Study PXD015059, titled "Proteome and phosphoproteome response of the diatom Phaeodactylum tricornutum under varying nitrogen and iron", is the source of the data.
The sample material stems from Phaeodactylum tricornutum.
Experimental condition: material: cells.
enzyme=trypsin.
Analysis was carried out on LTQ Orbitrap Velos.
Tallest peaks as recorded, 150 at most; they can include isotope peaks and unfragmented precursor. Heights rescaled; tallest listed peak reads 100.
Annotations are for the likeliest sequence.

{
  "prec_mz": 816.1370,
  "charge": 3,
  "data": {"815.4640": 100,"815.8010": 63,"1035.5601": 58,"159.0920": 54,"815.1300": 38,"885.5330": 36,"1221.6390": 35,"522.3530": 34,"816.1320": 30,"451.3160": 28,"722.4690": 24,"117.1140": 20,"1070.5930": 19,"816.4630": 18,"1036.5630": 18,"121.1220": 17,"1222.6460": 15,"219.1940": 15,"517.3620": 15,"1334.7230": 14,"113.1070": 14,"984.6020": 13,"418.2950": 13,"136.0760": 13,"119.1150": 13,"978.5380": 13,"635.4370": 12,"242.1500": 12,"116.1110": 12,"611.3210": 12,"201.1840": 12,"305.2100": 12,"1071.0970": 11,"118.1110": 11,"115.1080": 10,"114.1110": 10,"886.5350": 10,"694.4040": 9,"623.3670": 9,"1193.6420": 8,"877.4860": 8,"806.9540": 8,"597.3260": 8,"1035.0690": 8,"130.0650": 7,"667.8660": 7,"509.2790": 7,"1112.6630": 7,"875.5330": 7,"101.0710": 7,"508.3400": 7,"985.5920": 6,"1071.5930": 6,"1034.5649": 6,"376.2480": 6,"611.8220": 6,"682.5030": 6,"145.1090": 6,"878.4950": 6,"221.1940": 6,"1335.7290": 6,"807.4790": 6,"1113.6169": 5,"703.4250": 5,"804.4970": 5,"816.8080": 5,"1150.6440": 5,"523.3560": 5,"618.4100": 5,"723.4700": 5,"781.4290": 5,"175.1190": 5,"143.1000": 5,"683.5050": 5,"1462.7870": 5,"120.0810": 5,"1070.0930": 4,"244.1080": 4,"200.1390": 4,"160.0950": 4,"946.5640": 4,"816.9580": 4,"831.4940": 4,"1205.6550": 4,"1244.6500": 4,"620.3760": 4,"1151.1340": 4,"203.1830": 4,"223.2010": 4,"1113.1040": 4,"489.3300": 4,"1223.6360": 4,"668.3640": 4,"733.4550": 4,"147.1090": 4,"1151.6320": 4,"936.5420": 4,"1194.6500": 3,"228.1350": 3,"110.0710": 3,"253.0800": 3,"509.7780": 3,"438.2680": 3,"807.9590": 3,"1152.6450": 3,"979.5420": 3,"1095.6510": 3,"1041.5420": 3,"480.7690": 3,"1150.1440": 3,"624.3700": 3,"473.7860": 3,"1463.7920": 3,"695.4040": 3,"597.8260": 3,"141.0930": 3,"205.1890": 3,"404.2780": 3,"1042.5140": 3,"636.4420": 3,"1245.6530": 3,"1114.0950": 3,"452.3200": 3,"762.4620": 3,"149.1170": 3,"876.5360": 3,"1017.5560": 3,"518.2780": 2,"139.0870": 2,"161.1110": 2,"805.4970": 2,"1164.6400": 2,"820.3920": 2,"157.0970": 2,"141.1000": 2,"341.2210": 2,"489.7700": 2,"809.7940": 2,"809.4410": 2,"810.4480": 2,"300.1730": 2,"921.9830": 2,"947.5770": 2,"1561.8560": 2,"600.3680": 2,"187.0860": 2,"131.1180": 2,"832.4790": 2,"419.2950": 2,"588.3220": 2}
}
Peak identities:
101.0710 imm Q
113.1070 reporter
114.1110 reporter
115.1080 reporter
116.1110 reporter
117.1140 reporter
118.1110 reporter
119.1150 reporter
121.1220 reporter
136.0760 imm Y
159.0920 imm W
160.0950 imm W M+1
200.1390 internal QV-28
228.1350 internal QV
242.1500 internal LQ
244.1080 internal GW
305.2100 intact tag
418.2950 b1
419.2950 b1 M+1
451.3160 y1
452.3200 y1 M+1
517.3620 b2
522.3530 y2
523.3560 y2 M+1
618.4100 b3
635.4370 y3
636.4420 y3 M+1
722.4690 y4
723.4700 y4 M+1
762.4620 b5
816.1320 p^3
816.4630 p^3 M+1
877.4860 b6
878.4950 b6 M+1
885.5330 y5
886.5350 y5 M+1
978.5380 b7
979.5420 b7 M+1
984.6020 y6
1017.5560 b8-18
1035.5601 b8
1036.5630 b8 M+1
1112.6630 y7
1193.6420 a9
1194.6500 a9 M+1
1221.6390 b9
1222.6460 b9 M+1
1334.7230 b10
1335.7290 b10 M+1
1462.7870 b11
1463.7920 b11 M+1
1561.8560 b12
Rank 1: [+304.2054]-LVTGSDTGWLQVYSLAK[+304.2054]
Est. probability: 0.99
Also possible: -
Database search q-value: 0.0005
Protein: Guanine nucleotide-binding protein subunit beta-like protein (PTTT1_LOCUS21096, A0A8J9X6C7)
Position in protein: 386-402
Species: Phaeodactylum tricornutum
Observed mass: 2445.389 Da